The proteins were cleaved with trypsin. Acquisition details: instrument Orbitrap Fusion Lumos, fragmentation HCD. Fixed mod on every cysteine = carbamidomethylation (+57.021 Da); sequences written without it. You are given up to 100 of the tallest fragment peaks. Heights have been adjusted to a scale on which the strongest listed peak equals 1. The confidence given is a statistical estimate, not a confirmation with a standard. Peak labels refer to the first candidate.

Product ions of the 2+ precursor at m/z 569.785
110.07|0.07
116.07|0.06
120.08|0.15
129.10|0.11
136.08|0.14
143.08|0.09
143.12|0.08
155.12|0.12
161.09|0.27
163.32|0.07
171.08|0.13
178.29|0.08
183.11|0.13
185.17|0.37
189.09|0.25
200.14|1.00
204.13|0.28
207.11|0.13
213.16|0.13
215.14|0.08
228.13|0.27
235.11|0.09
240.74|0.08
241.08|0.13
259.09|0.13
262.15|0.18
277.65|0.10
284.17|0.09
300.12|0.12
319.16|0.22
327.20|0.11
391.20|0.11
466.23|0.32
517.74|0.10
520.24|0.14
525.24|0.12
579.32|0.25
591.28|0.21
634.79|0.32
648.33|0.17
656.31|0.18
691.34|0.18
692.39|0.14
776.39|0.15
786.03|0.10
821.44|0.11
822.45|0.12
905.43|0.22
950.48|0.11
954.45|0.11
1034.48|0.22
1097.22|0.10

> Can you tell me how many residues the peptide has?
Its length is 10 residues.

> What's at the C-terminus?
Lysine (K).

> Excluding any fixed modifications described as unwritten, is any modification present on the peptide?
Negative.

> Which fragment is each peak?
y2 +GK: 204.13
y3 +D: 319.16
y4 +F: 466.23
y5 +I: 579.32
y6 +L: 692.39
y7 +E: 821.44
y8 +E: 950.48
b2 +TS: 189.09
y1-H2O: 129.10
b2-H2O: 171.08
b3-H2O: 300.12
a2: 161.09
F immonium: 120.08

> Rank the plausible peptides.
{"TSEELIFDGK": "99%"}